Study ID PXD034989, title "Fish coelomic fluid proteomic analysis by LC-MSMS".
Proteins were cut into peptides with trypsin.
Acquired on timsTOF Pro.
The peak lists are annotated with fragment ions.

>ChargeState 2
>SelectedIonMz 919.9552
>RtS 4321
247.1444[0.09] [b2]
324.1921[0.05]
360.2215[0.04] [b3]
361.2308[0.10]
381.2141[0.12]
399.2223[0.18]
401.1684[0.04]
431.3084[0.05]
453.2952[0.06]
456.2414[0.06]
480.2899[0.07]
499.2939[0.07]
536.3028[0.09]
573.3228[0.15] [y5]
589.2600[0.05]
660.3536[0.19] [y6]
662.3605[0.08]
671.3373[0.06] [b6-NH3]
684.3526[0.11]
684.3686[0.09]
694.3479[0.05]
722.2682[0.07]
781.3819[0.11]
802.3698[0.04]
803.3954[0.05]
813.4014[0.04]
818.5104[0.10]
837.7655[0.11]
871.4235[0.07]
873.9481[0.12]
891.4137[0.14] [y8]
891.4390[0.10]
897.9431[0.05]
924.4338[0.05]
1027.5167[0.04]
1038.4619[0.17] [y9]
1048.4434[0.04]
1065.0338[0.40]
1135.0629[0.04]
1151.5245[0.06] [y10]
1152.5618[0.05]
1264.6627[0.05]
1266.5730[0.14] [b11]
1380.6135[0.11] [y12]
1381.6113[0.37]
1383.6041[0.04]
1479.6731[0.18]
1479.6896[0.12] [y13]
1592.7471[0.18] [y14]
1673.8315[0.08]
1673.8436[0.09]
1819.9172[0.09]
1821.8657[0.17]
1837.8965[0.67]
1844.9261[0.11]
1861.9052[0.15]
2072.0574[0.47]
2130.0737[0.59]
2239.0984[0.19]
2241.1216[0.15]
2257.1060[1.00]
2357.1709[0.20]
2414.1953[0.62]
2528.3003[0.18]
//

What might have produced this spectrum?
#1 VFLVNDIM[+15.9949]C[+57.0215]ASPESLK (0.99)